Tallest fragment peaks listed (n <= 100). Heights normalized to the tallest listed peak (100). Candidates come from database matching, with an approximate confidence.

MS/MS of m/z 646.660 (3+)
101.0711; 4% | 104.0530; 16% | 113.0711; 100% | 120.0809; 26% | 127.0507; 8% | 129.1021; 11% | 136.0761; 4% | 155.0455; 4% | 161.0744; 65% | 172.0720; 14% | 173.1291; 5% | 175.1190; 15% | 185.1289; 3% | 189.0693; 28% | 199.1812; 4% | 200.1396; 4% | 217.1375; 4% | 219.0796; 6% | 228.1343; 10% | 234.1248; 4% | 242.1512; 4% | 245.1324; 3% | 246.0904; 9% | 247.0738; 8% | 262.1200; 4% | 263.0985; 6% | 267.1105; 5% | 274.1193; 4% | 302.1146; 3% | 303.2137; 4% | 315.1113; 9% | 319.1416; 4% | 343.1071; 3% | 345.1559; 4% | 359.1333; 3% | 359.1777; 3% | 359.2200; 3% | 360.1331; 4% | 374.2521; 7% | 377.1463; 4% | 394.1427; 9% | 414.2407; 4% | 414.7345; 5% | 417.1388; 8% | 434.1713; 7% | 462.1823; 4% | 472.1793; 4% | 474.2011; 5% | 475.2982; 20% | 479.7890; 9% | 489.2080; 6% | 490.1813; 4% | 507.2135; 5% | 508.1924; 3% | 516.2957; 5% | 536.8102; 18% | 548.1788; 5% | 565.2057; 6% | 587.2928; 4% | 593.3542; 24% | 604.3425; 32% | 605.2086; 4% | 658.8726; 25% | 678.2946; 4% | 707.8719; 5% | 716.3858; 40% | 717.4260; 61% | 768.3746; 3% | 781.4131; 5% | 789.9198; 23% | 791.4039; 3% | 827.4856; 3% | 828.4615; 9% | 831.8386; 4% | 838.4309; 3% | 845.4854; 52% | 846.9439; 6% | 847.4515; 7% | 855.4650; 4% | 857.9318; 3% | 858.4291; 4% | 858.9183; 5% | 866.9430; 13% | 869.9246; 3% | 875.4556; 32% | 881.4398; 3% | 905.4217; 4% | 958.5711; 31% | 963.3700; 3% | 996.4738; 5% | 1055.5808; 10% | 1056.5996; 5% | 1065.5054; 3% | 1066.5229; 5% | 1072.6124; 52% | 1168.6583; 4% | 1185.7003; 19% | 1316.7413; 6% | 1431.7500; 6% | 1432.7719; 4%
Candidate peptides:
* GMGNFDMLNLQLETAKR, 99%
Molecular formula: C82H136N24O26S2
Monoisotopic mass: 1936.9499 Da
Explained intensity: 73%
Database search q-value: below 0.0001
Protein: Smr domain-containing protein (Celly_0026, F0RFB9)
Residues the ladder does not order: G1-M2
Peak annotations: 101.0711 immonium Q, 104.0530 immonium M, 120.0809 immonium F, 161.0744 a2, 172.0720 int(GN), 175.1190 y1, 189.0693 b2, 200.1396 int(AK), 217.1375 int(ML-CO), 219.0796 int(DM-CO), 228.1343 int(LN), 234.1248 int(NF-CO), 242.1512 int(LQ), 245.1324 int(ML), 246.0904 b3, 247.0738 int(DM), 262.1200 int(NF), 303.2137 y2, 319.1416 int(GNF), 343.1071 b4-NH3, 359.1777 int(MLN), 359.2200 y6(2+), 360.1331 b4, 374.2521 y3, 377.1463 int(NFD), 394.1427 int(FDM), 414.2407 y7-H2O(2+), 414.7345 y7-NH3(2+), 434.1713 int(GNFD), 474.2011 int(DMLN), 475.2982 y4, 479.7890 y8(2+), 490.1813 b5-NH3, 536.8102 y9(2+), 593.3542 y10(2+), 604.3425 y5, 605.2086 b6-NH3, 658.8726 y11(2+), 707.8719 y12-NH3(2+), 716.3858 y12(2+), 717.4260 y6, 781.4131 y13-NH3(2+), 789.9198 y13(2+), 828.4615 y7-NH3, 838.4309 y14-NH3(2+), 845.4854 y7, 846.9439 y14(2+), 847.4515 y14(2+) isotope, 866.9430 y15-NH3(2+), 875.4556 y15(2+), 958.5711 y8, 963.3700 b9-NH3, 1055.5808 y9-NH3, 1072.6124 y9, 1168.6583 y10-NH3, 1185.7003 y10, 1316.7413 y11

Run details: Species in the dataset: Cellulophaga lytica and Pseudosulfitobacter pseudonitzschiae. Experimental condition: material: cells from agar colonies; medium: RMAR agar (1.2% agar). Proteins were digested with trypsin. The measurements used Orbitrap Exploris 480 as the mass spectrometer and HCD for fragmentation.